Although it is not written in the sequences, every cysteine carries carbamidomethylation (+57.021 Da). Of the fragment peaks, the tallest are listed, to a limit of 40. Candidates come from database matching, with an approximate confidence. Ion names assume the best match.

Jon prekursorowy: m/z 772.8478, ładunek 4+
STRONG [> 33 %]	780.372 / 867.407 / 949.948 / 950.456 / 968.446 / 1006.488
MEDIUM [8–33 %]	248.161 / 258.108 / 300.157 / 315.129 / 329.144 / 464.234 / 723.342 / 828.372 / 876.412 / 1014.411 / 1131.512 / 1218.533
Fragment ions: y2 (248.161), y4 (464.234), y7 (723.342), y8 (780.372), y9 (867.407), y10 (968.446), y11 (1131.512), y12 (1218.533), b3 (300.157), b9 (828.372), y10-H2O (950.456), internal-ADA (258.108), internal-EGGA (315.129), internal-AAAD (329.144)
Best match: AVEADAEAAADAATGIEGGAESYTSGSTATDTK 0.90
Molecular formula: C125H198N34O57
Monoisotopic mass: 3087.3640 Da
Bonds covered: 10 of 32
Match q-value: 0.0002
Organism: Amycolatopsis mediterranei
Observed mass: 3087.362 Da
Residues whose order the peaks leave open: A1-E3, A4-A9, A10-E21, S27-A29, T30-D31, T32-K33

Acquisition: Sample from Amycolatopsis mediterranei S699. Recorded for this sample: material: cells. The protein sample was treated with trypsin for digestion. Run on Q Exactive.